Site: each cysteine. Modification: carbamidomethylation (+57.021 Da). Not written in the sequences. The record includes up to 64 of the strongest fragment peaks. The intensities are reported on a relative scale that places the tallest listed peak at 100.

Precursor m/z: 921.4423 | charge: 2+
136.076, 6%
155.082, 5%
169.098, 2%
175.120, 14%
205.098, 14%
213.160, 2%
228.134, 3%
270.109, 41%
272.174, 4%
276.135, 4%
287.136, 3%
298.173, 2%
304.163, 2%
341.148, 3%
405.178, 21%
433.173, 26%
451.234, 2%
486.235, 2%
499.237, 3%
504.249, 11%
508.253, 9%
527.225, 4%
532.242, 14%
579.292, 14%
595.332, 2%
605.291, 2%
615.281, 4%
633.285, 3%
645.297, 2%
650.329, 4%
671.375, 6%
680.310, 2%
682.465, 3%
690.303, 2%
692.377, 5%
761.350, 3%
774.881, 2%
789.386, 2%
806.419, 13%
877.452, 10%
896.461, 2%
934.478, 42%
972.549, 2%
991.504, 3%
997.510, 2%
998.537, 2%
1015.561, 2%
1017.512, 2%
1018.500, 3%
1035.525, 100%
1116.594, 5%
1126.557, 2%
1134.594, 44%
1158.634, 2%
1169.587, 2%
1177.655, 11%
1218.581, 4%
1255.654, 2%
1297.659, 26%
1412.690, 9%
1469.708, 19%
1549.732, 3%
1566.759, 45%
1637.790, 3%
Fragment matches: y1 +R at 175.120, y2 +E at 304.163, y3 +F at 451.234, y4 +G at 508.253, y5 +A at 579.292, y6 +I at 692.377, y7 +N at 806.419, y8 +A at 877.452, y9 +G at 934.478, y10 +T at 1035.525, y11 +V at 1134.594, y12 +Y at 1297.659, y13 +D at 1412.690, y14 +G at 1469.708, y15 +P at 1566.759, y16 +A at 1637.790, b2 +FG at 205.098, b3 +A at 276.135, y2-NH3 at 287.136, y7-NH3 at 789.386, y10-H2O at 1017.512, y10-NH3 at 1018.500, y11-H2O at 1116.594, y15-NH3 at 1549.732, y15-H2O²⁺ at 774.881, b6-H2O at 527.225, internal PG at 155.082, internal AP at 169.098, internal NI at 228.134, internal PGD at 270.109, internal APGD at 341.148, internal AGFE at 405.178, internal PGDY at 433.173, internal PGDYV at 532.242, imm. Y at 136.076
Likeliest peptide: FGAPGDYVTGANIAGFER, probability 99%
Modifications: none | Chemical formula: C83H120N22O26 | Mass error: -2.4 ppm | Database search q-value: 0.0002 | Species: Streptomyces rimosus | Stretches of unproven order: F1-G2

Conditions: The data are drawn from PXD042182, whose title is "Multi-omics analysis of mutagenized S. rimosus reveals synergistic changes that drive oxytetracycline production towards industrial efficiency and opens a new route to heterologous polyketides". This sample is of Streptomyces rimosus subsp. rimosus origin. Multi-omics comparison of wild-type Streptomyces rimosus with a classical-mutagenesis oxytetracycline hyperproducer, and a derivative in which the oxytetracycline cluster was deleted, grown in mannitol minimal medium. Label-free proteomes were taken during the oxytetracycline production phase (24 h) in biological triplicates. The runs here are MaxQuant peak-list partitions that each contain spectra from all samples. The sample: material: cells. enzyme=trypsin. Measurements were performed with Q Exactive HF as the instrument. The software merged each recognised isotope cluster into one peak at charge 1.